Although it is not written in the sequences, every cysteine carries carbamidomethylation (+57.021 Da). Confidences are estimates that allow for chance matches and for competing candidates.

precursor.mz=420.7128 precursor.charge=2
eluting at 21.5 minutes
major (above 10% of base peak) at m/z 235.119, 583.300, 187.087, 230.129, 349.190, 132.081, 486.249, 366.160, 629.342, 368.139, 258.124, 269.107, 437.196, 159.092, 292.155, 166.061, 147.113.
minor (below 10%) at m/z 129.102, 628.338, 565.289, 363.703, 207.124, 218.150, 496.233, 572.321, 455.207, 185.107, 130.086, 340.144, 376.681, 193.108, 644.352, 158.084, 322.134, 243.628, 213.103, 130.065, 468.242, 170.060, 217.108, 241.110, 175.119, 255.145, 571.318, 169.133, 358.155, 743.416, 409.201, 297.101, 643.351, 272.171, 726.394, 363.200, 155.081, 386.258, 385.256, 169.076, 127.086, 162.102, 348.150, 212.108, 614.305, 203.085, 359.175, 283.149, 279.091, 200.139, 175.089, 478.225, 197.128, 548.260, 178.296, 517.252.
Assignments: {"147.113": "y1", "218.150": "y2", "349.190": "y3", "486.249": "y4", "243.628": "y4^2", "583.300": "y5", "292.155": "y5^2", "258.124": "b2", "129.102": "y1-H2O", "130.086": "y1-NH3", "200.139": "y2-H2O", "468.242": "y4-H2O", "376.681": "y6-NH3^2", "230.129": "a2", "175.089": "internal-MA-CO", "203.085": "internal-MA", "207.124": "internal-PH-CO", "235.119": "internal-PH", "241.110": "internal-HM-CO", "269.107": "internal-HM", "340.144": "internal-HMA", "366.160": "internal-PHM", "437.196": "internal-PHMA", "159.092": "Imm-W"}
Candidate peptides: {"AWPHMAK": 0.99}
Modified residues: none
Chemical formula: C39H57N11O8S
Share of listed intensity explained: 62%
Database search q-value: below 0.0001
From protein: Triokinase/FMN cyclase (Tkfc, Q8VC30)
Species: Mus musculus
Measured neutral mass: 839.411 Da
Residues whose order the peaks leave open: A1-W2

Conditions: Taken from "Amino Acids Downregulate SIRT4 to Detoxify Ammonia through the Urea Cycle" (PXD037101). The analysed material came from Mus musculus. Proteolysis: trypsin. Instrument: Orbitrap Fusion Lumos; fragmentation: HCD.